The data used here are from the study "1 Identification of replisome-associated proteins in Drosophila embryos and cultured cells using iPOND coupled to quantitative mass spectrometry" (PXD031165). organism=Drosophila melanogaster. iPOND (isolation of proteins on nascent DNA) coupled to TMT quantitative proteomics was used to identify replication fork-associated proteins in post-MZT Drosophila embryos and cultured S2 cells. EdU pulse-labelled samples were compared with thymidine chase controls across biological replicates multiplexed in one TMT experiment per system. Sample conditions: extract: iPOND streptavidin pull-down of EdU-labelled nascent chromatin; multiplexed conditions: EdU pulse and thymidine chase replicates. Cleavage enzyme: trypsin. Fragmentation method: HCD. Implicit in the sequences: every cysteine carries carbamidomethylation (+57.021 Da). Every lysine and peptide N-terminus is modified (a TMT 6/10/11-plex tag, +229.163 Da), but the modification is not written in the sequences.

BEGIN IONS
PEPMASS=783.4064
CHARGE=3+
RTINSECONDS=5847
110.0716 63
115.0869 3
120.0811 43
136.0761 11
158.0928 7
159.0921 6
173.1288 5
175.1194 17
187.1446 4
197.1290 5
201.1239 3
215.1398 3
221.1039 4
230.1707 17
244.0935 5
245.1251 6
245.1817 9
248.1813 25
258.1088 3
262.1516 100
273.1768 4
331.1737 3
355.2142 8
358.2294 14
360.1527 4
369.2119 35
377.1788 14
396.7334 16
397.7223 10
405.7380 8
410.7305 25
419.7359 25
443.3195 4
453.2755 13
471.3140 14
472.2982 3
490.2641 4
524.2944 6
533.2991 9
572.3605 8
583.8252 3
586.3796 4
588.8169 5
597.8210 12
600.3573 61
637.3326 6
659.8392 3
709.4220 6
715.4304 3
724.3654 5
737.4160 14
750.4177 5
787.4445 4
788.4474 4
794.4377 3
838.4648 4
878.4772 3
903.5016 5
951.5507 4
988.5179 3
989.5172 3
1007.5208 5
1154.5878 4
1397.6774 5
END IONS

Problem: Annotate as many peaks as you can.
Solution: 175.1194 [y1]; 262.1516 [y2]; 377.1788 [y3]; 490.2641 [y4]; 637.3326 [y5]; 750.4177 [y6]; 878.4772 [y7]; 1007.5208 [y8]; 1154.5878 [y9]; 1397.6774 [y11]; 358.2294 [b1]; 471.3140 [b2]; 600.3573 [b3]; 737.4160 [b4]; 369.2119 [b4++]; 838.4648 [b5]; 419.7359 [b5++]; 951.5507 [b6]; 533.2991 [b7++]; 597.8210 [b8++]; 158.0928 [y1-NH3]; 245.1251 [y2-NH3]; 360.1527 [y3-NH3]; 989.5172 [y8-H2O]; 410.7305 [b5-H2O++]; 524.2944 [b7-H2O++]; 588.8169 [b8-H2O++]; 443.3195 [a2]; 572.3605 [a3]; 709.4220 [a4]; 187.1446 [TL-CO internal]; 197.1290 [TL-H2O internal]; 215.1398 [TL internal]; 244.0935 [NE internal]; 258.1088 [EQ internal]; 110.0716 [immonium H]; 120.0811 [immonium F]; 230.1707 [whole tag]

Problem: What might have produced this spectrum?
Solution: QLEHTLNEFEQLFLN(deam)SR (99%)

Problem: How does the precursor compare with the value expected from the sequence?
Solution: The calculated m/z equals 783.4076; accordingly, the error equals -1.6 ppm.

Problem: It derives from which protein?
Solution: GH16740p (GstT4, Q8MRM0), residues 142 to 158 (other genes whose proteins hold it: 1).